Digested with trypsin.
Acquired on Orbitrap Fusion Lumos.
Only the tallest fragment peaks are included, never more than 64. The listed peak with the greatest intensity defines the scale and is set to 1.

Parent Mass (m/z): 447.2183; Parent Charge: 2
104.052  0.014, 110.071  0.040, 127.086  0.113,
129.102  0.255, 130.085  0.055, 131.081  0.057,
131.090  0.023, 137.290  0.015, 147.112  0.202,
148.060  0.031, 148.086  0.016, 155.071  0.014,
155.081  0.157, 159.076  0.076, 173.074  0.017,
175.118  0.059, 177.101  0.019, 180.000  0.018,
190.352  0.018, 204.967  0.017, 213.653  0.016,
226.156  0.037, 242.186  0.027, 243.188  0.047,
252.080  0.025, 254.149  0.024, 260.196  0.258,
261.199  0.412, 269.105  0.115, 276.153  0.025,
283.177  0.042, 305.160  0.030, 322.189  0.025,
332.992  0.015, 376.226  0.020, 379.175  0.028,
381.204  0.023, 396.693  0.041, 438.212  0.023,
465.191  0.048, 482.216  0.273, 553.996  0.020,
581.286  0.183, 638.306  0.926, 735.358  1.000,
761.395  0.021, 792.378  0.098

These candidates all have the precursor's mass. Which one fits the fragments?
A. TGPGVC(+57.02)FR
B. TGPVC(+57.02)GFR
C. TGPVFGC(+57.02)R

TGPGVC(+57.02)FR, listed as A. Compare the matched b and y ions: 9 for A, 7 for B and 6 for C.

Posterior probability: 0.99
Peak annotations: 175.12 (y1), 322.19 (y2), 482.22 (y3), 581.29 (y4), 638.31 (y5), 735.36 (y6), 792.38 (y7), 396.69 (y7(2+)), 159.08 (b2), 305.16 (y2-NH3), 465.19 (y3-NH3), 131.08 (a2), 438.21 (parent-H2O(2+)), 127.09 (int. GP-CO), 155.08 (int. GP), 254.15 (int. PGV)